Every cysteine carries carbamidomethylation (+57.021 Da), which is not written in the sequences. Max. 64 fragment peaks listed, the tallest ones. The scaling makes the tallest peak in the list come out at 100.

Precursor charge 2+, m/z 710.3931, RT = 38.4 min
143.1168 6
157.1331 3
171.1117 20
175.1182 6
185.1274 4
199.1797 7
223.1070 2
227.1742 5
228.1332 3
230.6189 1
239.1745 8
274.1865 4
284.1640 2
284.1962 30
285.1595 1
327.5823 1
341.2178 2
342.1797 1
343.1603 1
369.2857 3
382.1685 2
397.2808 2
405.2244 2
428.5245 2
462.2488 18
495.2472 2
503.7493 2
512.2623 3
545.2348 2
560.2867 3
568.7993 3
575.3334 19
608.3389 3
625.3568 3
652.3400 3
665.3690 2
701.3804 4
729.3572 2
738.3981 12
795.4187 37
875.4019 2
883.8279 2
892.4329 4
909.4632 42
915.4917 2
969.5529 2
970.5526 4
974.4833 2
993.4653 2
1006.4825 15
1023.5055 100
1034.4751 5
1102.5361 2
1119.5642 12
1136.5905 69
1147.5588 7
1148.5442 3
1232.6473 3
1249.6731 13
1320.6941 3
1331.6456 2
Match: VAILNNGYLGMVR, firm, 99%
PTMs: none | Calculated monoisotopic mass: 1418.7704 Da | Intensity explained: 88% | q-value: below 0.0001 | Organism: Ferrimicrobium acidiphilum | Order not shown by the fragments: none
Peak labels:
a(2): 143.12
internal AI-CO: 157.13
b(2): 171.11
y(1): 175.12
internal AI: 185.13
internal IL-CO: 199.18
internal IL: 227.17
internal LN: 228.13
y(2): 274.19
b(3): 284.20
internal ILN: 341.22
internal LNN: 342.18
a(4): 369.29
b(4): 397.28
y(3): 405.22
y(4): 462.25
y(9)-NH3 2+: 503.75
y(9) 2+: 512.26
y(10)-NH3 2+: 560.29
y(10) 2+: 568.80
y(5): 575.33
b(6)-NH3: 608.34
b(6): 625.36
y(12)-NH3 2+: 652.34
b(7)-NH3: 665.37
precursor-H2O 2+: 701.38
y(6): 738.40
y(7): 795.42
y(8)-NH3: 892.43
y(8): 909.46
y(9)-NH3: 1006.48
y(9): 1023.51
y(10)-NH3: 1119.56
y(10): 1136.59
y(11)-NH3: 1232.65
y(11): 1249.67
y(12): 1320.69

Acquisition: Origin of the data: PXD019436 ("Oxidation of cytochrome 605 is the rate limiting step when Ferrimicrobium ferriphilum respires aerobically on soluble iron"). Sampled organism(s): Ferrimicrobium acidiphilum DSM 19497. Conditions of this sample: strain: DSM 19497; material: cells. Protease: trypsin. Mass spectrometer: Orbitrap Fusion. Fragmentation method: HCD.